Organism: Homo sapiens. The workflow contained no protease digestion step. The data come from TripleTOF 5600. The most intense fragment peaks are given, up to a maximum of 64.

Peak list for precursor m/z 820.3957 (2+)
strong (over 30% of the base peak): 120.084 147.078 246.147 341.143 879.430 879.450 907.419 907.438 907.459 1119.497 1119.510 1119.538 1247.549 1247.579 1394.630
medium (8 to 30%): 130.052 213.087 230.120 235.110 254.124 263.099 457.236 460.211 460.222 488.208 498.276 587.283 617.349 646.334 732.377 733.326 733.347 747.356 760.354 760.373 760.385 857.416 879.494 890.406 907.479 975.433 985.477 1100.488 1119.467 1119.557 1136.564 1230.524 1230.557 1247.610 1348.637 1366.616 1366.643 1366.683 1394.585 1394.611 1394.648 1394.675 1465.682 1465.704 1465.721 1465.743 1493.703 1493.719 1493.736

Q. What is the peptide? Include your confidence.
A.
- FDLNRNFPDQFVQ - 99%

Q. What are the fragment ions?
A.
b9	1119.510
b10	1247.579
b7	907.438
a7	879.450
internal PDQ	341.143
y1	147.078
y2	246.147
y1-NH3	130.052
b11	1394.648
b6	760.373
b5	646.334
y6	733.347
a6	732.377
b10-NH3	1230.557
b12	1493.719
b2	263.099
b12^2	747.356
a2	235.110
internal PDQFV	587.283
b7-NH3	890.406
internal LNRN	498.276
a12	1465.721

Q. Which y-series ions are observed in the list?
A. y1, y2 and y6.

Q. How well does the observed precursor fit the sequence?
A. Error in ppm: -1.3 (calculated m/z 820.3968).

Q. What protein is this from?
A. Carboxypeptidase D (CPD, O75976), residues 631 to 643.